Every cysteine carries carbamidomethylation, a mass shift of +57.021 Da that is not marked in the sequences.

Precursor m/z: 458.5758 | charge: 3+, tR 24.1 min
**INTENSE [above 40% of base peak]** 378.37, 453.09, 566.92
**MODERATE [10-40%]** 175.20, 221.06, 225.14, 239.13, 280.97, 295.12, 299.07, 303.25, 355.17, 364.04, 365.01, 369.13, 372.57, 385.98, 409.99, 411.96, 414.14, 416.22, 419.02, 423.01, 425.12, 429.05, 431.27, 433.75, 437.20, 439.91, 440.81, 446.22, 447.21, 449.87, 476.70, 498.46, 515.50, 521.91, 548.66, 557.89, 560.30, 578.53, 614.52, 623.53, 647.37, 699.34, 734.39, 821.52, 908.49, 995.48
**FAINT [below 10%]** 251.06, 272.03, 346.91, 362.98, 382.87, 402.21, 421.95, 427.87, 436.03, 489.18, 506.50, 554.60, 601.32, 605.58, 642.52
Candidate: KLHSSSSSEKQR (high)
Mods: none; Theoretical neutral mass: 1372.7059 Da; Bond coverage: 11 of 11; Observed mass: 1372.706 Da
Fragment annotation: [(566.92, "y10^2+"), (378.37, "y10^3+"), (995.48, "y9"), (623.53, "y11^2+"), (225.14, "b2-NH3"), (498.46, "y9^2+"), (431.27, "y3"), (908.49, "y8"), (647.37, "y5"), (303.25, "y2"), (821.52, "y7"), (560.30, "y4"), (734.39, "y6"), (175.20, "y1"), (402.21, "y7-H2O^2+")]

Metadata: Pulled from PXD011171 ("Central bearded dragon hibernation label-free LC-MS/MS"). The biological material was derived from Pogona vitticeps. The protease here was trypsin. Run on Orbitrap Fusion Lumos. MS2 resolution: low (0.5 m/z tolerance).